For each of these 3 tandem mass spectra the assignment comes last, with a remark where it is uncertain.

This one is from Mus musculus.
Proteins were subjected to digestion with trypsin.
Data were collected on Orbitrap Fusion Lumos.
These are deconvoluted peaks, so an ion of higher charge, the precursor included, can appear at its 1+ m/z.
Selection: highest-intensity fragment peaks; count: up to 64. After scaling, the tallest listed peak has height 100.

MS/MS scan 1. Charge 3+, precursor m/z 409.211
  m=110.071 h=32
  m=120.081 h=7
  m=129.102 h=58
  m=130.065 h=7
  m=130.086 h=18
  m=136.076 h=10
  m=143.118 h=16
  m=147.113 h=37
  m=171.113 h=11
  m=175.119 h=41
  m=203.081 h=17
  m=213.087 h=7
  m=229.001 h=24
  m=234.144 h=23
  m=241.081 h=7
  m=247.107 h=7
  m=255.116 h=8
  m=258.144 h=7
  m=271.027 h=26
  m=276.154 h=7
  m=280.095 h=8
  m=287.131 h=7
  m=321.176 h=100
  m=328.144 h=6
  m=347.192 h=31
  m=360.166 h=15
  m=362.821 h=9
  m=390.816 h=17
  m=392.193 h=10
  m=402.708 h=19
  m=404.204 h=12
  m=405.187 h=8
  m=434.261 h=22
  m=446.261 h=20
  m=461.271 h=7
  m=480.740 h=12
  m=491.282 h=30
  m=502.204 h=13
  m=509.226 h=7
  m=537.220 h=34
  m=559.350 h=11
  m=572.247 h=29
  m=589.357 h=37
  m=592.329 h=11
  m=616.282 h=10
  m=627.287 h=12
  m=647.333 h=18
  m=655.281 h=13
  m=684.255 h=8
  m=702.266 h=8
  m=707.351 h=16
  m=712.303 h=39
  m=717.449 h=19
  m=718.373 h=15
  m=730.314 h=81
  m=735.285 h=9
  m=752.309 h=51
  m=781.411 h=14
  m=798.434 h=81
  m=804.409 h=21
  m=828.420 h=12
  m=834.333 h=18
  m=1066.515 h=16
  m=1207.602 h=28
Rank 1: unassigned

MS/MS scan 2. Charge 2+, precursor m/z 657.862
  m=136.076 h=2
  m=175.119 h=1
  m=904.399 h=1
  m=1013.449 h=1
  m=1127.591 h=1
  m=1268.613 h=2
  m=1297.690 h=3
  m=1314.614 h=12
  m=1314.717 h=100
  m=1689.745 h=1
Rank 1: REYPVPSLPTR
Confidence: 60%
Other candidates: anything else, 40%
Explained peaks:
p 1314.72
Y immonium 136.08
y1 175.12

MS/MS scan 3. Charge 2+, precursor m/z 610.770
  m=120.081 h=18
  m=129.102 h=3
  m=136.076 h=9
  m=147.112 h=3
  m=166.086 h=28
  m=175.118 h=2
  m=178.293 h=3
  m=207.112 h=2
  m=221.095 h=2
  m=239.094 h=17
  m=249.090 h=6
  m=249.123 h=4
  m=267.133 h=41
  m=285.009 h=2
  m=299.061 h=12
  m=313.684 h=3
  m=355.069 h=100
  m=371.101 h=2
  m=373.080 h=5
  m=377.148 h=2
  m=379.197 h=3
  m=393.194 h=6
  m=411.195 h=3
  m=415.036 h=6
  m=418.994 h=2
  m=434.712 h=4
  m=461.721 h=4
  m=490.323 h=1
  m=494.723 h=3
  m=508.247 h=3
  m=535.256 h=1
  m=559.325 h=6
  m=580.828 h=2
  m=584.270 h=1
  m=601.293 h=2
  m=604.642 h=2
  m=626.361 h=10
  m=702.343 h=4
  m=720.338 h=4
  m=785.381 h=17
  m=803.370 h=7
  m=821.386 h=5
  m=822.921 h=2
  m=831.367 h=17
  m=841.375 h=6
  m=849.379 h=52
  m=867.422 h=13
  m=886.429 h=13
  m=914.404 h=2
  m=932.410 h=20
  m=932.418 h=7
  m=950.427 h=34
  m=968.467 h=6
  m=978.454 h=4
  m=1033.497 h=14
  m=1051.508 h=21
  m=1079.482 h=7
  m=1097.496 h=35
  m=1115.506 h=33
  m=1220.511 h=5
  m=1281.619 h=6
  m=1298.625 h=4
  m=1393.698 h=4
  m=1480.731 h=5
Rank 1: none found